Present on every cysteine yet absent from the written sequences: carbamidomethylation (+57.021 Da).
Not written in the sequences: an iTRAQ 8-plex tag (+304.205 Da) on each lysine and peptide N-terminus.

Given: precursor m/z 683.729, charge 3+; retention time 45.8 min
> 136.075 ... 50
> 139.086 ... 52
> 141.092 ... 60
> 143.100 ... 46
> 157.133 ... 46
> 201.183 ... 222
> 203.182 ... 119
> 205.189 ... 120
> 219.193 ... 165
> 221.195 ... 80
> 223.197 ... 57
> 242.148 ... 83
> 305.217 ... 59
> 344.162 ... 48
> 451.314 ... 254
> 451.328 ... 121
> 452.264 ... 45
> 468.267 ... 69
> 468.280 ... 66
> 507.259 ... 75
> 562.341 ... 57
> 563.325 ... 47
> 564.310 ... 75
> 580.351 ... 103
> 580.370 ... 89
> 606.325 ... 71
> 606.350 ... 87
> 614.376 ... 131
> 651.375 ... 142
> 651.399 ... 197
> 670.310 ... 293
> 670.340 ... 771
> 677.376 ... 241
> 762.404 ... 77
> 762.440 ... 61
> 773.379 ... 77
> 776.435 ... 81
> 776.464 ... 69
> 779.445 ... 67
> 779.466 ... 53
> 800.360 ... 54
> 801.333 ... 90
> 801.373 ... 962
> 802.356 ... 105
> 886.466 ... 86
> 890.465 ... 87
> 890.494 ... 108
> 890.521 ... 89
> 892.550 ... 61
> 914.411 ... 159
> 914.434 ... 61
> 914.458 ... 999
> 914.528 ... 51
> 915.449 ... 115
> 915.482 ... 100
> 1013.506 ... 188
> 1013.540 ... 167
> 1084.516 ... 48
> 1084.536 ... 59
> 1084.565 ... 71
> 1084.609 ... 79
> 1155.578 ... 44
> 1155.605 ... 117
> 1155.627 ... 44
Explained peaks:
m/z 451.314: y1 +K
m/z 614.376: y2 +Y
m/z 580.351: y7²⁺
m/z 606.350: b3 +TAE
m/z 677.376: b4 +A
m/z 776.435: b5 +V
m/z 890.494: b6 +N
m/z 136.075: Y immonium
Peptide candidates: {"TAEAVNFATLLYK": 0.90}
PTMs: only the fixed ones
Elemental formula: C81[13C]14H153N21[15N]2O26
Calculated monoisotopic mass: 2048.1768 Da
Share of listed intensity explained: 12%
Backbone bonds with an ion: 6 of 12
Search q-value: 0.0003
From protein: Ankyrin 1 (ANK1, A0ABI8A0S6)
Position in protein: 1259-1271

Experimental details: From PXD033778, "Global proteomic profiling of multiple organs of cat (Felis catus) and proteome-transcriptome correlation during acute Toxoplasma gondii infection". The specimen is from Felis catus. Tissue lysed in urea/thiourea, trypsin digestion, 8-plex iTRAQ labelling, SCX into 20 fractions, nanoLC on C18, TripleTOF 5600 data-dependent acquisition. Recorded for this sample: time: 7 days post-infection. For digestion, trypsin was used. Data acquired on TripleTOF 5600.